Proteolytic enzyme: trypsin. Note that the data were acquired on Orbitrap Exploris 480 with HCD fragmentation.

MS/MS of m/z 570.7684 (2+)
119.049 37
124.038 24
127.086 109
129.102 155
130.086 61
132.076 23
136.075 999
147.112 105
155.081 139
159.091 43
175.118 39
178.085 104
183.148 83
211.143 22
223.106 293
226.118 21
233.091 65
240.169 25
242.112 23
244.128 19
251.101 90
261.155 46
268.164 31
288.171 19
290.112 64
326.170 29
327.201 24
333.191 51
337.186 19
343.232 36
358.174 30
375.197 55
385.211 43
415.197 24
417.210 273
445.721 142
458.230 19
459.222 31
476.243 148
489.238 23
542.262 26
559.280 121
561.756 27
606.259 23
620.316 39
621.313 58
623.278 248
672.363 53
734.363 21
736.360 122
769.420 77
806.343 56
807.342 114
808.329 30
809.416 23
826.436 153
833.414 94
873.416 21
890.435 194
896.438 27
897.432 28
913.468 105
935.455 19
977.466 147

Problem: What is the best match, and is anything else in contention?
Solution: YSGPIM(+15.99)TNNK
Chance of being right: 99%

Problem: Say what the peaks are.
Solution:
mz,ion
127.086,internal GP-28
129.102,y1-18
130.086,y1-17
136.075,immonium Y
147.112,y1
155.081,internal GP
183.148,internal PI-28
211.143,internal PI
223.106,a2
233.091,b2-18
242.112,internal SGP
244.128,y2-17
251.101,b2
261.155,y2
268.164,internal GPI
290.112,b3-18
358.174,y3-17
375.197,y3
385.211,y7-64^2
415.197,internal GPIM(+15.99)
417.210,y7^2
445.721,y8^2
458.230,y4-18
459.222,y4-17
476.243,y4
489.238,y9^2
559.280,y5-64
623.278,y5
672.363,y6-64
736.360,y6
769.420,y7-64
826.436,y8-64
833.414,y7
873.416,y8-17
890.435,y8
913.468,y9-64
977.466,y9

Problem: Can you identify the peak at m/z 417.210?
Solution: Assignment for m/z 417.210: y7^2, i.e. the last 7 residues (PIMTNNK), charge 2+.

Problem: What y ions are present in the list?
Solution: y1, y2, y3, y4, y5, y6, y7, y8 and y9.

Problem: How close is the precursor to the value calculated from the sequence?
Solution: The m/z should be 570.7713 in theory, so the error is -5.1 ppm.